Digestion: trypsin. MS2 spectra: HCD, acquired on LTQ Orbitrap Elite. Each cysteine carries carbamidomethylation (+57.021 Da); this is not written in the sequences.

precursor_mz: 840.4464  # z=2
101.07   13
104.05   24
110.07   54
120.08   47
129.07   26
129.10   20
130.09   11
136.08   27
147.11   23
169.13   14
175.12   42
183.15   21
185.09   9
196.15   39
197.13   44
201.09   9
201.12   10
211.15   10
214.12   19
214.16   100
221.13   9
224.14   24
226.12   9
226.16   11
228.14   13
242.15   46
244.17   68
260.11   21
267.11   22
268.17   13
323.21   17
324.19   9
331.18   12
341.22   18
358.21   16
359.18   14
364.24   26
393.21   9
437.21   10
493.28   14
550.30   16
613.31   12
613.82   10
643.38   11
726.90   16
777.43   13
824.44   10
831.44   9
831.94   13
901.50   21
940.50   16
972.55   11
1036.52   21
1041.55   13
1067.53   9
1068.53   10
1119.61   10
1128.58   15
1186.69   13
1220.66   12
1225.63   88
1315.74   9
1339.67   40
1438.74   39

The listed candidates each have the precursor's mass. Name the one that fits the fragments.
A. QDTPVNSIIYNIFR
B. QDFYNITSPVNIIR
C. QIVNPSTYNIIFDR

C

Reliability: 99%
Peak labels: [(101.07, "a(1)"), (120.08, "Imm-F"), (136.08, "Imm-Y"), (175.12, "y(1)"), (185.09, "int(PS)"), (214.16, "a(2)"), (224.14, "b(2)-18"), (228.14, "int(NI)"), (242.15, "b(2)"), (323.21, "b(3)-18"), (324.19, "b(3)-17"), (341.22, "b(3)"), (437.21, "y(3)"), (550.30, "y(4)"), (777.43, "y(6)"), (831.44, "prec-18^2+"), (831.94, "prec-17^2+"), (940.50, "y(7)"), (1041.55, "y(8)"), (1128.58, "y(9)"), (1225.63, "y(10)"), (1339.67, "y(11)"), (1438.74, "y(12)")]
Probable co-eluting peptide: LLHESLMLVTALNPK, 2+, precursor 839.99. Ions: y(1) 147.11, y(2) 244.17, y(3) 358.21, b(3) 364.24, b(4) 493.28, y(6) 643.38, b(7) 824.44, y(11) 1186.69, y(12) 1315.74